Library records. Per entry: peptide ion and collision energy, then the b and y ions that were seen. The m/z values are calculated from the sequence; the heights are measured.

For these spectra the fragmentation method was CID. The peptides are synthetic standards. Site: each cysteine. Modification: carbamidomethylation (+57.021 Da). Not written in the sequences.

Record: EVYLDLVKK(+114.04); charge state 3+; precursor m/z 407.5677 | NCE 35
195.129	40	y2^2+
229.118	60	b2
244.663	50	y3^2+
301.205	250	y4^2+
358.719	999	y5^2+
389.251	80	y2
392.182	30	b3
415.261	300	y6^2+
488.319	140	y3
496.792	659	y7^2+
601.403	20	y4
620.293	10	b5
716.430	30	y5
992.578	10	y7

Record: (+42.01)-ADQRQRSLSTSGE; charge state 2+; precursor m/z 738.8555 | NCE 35
292.114	10	y3
513.242	20	b4
542.778	20	b9^2+
560.789	60	y10^2+
593.278	30	y6
624.818	999	y11^2+
641.300	10	b5
665.329	30	b12^2+
680.310	10	y7
682.332	20	y12^2+
797.401	10	b6
836.411	20	y8
964.469	30	y9

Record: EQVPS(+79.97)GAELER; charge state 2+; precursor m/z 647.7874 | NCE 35
258.108	80	b2
304.162	40	y2
309.166	10	y5^2+
357.177	140	b3
417.246	70	y3
421.176	200	y7^2+
454.230	10	b4
469.703	999	y8^2+
519.237	130	y9^2+
546.288	50	y4
583.266	70	y10^2+
617.325	140	y5
621.228	100	b5
674.347	20	y6
841.345	100	y7
878.329	10	b8
938.398	789	y8
1037.466	50	y9
1120.456	20	b10

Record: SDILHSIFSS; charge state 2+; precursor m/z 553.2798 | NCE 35
193.082	240	y2
203.066	70	b2
316.150	40	b3
327.166	10	b6^2+
340.150	290	y3
395.708	30	y7^2+
429.234	60	b4
452.250	80	y8^2+
453.234	10	y4
457.243	150	b8^2+
500.759	999	b9^2+
509.764	100	y9^2+
540.266	70	y5
566.293	70	b5
653.325	40	b6
677.325	60	y6
766.409	450	b7
790.409	70	y7
903.493	50	y8
913.478	829	b8
1000.510	140	b9

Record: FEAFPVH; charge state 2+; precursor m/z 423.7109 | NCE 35
156.077	30	y1
250.137	30	y4^2+
277.118	579	b2
348.155	120	b3
352.198	150	y3
495.224	40	b4
499.266	170	y4
570.303	999	y5
691.345	20	b6
699.346	40	y6

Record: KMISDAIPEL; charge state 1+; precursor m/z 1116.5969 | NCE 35
373.227	20	b3
575.286	60	b5
646.323	70	b6
759.407	999	b7
856.460	20	b8
857.461	10	y8
985.502	100	b9

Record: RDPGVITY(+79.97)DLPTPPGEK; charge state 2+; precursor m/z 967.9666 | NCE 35
272.135	120	b2
333.177	30	y3
369.188	20	b3
419.737	10	y8^2+
426.210	40	b4
430.230	180	y4
477.251	20	y9^2+
525.278	150	b5
527.282	969	y5
549.237	80	b9^2+
598.765	50	y10^2+
605.779	70	b10^2+
628.330	80	y6
638.362	210	b6
649.289	40	y11^2+
654.305	70	b11^2+
704.829	50	b12^2+
705.831	90	y12^2+
725.383	400	y7
739.410	190	b7
753.355	100	b13^2+
755.365	60	y13^2+
783.876	80	y14^2+
801.882	170	b14^2+
830.393	60	b15^2+
832.403	60	y15^2+
838.467	809	y8
889.916	110	y16^2+
894.914	400	b16^2+
953.494	140	y9
982.439	80	b8
1097.466	819	b9
1196.523	60	y10
1210.550	699	b10
1297.571	230	y11
1307.603	50	b11
1408.651	519	b12
1410.655	260	y12
1505.704	60	b13
1509.724	40	y13
1566.745	60	y14
1602.756	10	b14
1659.778	30	b15
1663.798	999	y15
1778.825	10	y16
1788.820	70	b16

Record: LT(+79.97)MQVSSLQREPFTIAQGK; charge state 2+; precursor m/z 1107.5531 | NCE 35
332.193	40	y3
403.230	210	y4
426.146	20	b3
495.766	20	y9^2+
516.314	60	y5
554.204	20	b4
617.362	110	y6
637.846	20	y11^2+
694.388	30	y12^2+
737.904	30	y13^2+
764.430	20	y7
781.420	10	y14^2+
827.337	20	b7
830.954	70	y15^2+
849.900	30	b14^2+
861.483	340	y8
894.984	250	y16^2+
906.442	20	b15^2+
960.504	999	y17^2+
990.525	80	y9
1005.990	40	b17^2+
1051.011	899	y18^2+
1068.479	180	b9
1146.627	70	y10
1224.581	10	b10
1274.685	60	y11
1353.623	120	b11
1387.769	50	y12
1450.676	40	b12
1474.801	60	y13
1561.833	80	y14
1597.744	50	b13
1660.902	40	y15
1698.792	10	b14
1811.876	60	b15
1882.913	50	b16

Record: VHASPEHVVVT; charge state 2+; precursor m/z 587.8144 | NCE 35
219.134	30	y2
237.135	80	b2
308.172	30	b3
318.202	30	y3
379.683	50	b7^2+
395.204	30	b4
429.217	220	b8^2+
469.751	80	y9^2+
478.751	360	b9^2+
528.285	999	b10^2+
538.280	70	y10^2+
554.330	30	y5
683.372	10	y6
758.358	30	b7
780.425	40	y7
857.426	70	b8
867.457	40	y8
938.494	100	y9
956.495	100	b9
1055.563	30	b10

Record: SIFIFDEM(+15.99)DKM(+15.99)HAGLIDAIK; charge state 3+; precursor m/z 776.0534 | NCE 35
331.234	133	y3
348.192	233	b3
446.261	33	y4
461.276	100	b4
469.277	67	y9^2+
542.795	33	y10^2+
559.345	33	y5
606.842	433	y11^2+
608.344	100	b5
664.356	100	y12^2+
672.429	67	y6
695.307	33	b11^2+
723.371	100	b6
729.451	366	y7
737.873	100	y13^2+
763.836	266	b12^2+
799.355	167	b13^2+
800.488	233	y8
802.395	167	y14^2+
827.866	33	b14^2+
852.414	33	b7
859.908	366	y15^2+
884.408	67	b15^2+
933.442	999	y16^2+
937.547	100	y9
940.950	33	b16^2+
989.984	566	y17^2+
998.463	433	b17^2+
999.449	300	b8
1033.982	200	b18^2+
1063.518	833	y18^2+
1084.582	33	y10
1090.524	233	b19^2+
1114.476	133	b9

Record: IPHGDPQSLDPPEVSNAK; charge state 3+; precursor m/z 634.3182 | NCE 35
372.698	70	y7^2+
416.701	60	b8^2+
419.225	20	y4
421.224	999	y8^2+
473.243	110	b9^2+
478.738	150	y9^2+
518.293	20	y5
520.251	40	b5
530.757	649	b10^2+
535.280	20	y10^2+
578.796	30	y11^2+
579.283	80	b11^2+
617.304	40	b6
647.336	20	y6
691.352	30	y13^2+
692.331	20	b13^2+
741.865	30	b14^2+
744.389	150	y7
745.363	90	b7
785.381	20	b15^2+
832.395	50	b8
841.441	569	y8
842.402	220	b16^2+
877.921	20	b17^2+
945.479	70	b9
956.468	210	y9
1060.506	380	b10

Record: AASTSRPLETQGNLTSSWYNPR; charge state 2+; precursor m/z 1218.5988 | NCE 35
386.215	22	y3
549.278	90	y4
574.294	180	b6
657.326	22	b13^2+
671.347	11	b7
711.842	22	y12^2+
713.868	22	b14^2+
735.357	135	y5
762.365	34	y13^2+
764.392	22	b15^2+
784.431	79	b8
822.389	112	y6
826.887	22	y14^2+
851.424	34	b17^2+
909.421	180	y7
913.474	629	b9
931.955	11	y16^2+
944.463	11	b18^2+
1010.469	281	y8
1014.521	101	b10
1025.995	22	b19^2+
1053.522	157	y18^2+
1083.016	45	b20^2+
1104.046	112	y19^2+
1123.553	180	y9
1131.543	34	b21^2+
1142.580	180	b11
1147.562	135	y20^2+
1183.080	168	y21^2+
1199.601	202	b12
1237.596	67	y10
1294.617	270	y11
1313.644	123	b13
1422.676	168	y12
1426.729	146	b14
1523.724	999	y13
1527.776	112	b15
1614.808	79	b16
1652.766	101	y14
1701.840	79	b17
1765.850	34	y15
1862.903	943	y16
1887.920	67	b18